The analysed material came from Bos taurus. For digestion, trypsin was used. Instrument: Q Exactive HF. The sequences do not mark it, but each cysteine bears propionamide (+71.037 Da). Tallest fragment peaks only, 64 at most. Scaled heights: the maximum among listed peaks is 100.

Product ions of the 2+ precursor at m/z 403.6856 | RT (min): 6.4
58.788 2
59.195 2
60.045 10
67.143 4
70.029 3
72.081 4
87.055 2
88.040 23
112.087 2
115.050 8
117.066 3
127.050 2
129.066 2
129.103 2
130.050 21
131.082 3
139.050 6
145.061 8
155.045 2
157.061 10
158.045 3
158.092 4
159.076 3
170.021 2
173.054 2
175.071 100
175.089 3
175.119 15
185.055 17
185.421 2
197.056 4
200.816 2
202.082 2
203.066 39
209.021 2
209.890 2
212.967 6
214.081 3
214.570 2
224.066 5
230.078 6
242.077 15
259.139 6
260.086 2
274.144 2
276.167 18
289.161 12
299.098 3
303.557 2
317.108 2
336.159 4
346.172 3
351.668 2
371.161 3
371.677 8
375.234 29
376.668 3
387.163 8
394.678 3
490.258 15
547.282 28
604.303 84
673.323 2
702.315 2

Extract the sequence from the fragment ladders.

The precursor, m/z 403.6856 with charge state 2+, has neutral mass 805.357 Da.

y-ion ladder, read starting at the C-terminus, from H2O plus a proton (19.018):
y1 175.119: +156.101 = R
y2 276.167: +101.048 = T
y3 375.234: +99.067 = V
y4 490.258: +115.024 = D
y5 547.282: +57.024 = G
y6 604.303: +57.021 = G
Spacing between the final y ion and MH+: 202.06 = a gap that could be A + M, or D + S

Start at 1.007 (a proton) and follow the b series from the N-terminus:
b2 203.066: +202.059 = a gap that could be A + M, or D + S
b3 260.086: +57.020 = G
b4 317.108: +57.022 = G

Partial sequence: <202.059>GGDVTR.

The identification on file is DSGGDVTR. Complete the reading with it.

202.059 Da is DS, whose residues add up to 202.059.
Peptide mass: 805.357 Da (calculated).

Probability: 0.99
Peak labels: 60.045 (immonium S) | 72.081 (immonium V) | 87.055 (int(GG-CO)) | 88.040 (a1) | 112.087 (immonium R-NH3) | 115.050 (int(GG)) | 117.066 (int(SG-CO)) | 127.050 (int(SG-H2O)) | 145.061 (int(SG)) | 158.092 (y1-NH3) | 173.054 (int(GD)) | 175.071 (a2) | 175.119 (y1) | 185.055 (b2-H2O) | 202.082 (int(SGG)) | 203.066 (b2) | 230.078 (int(GGD)) | 242.077 (b3-H2O) | 259.139 (y2-NH3) | 260.086 (b3) | 274.144 (y5++) | 276.167 (y2) | 299.098 (b4-H2O) | 317.108 (b4) | 346.172 (y7++) | 375.234 (y3) | 394.678 (precursor-H2O++) | 490.258 (y4) | 547.282 (y5) | 604.303 (y6) | 673.323 (y7-H2O)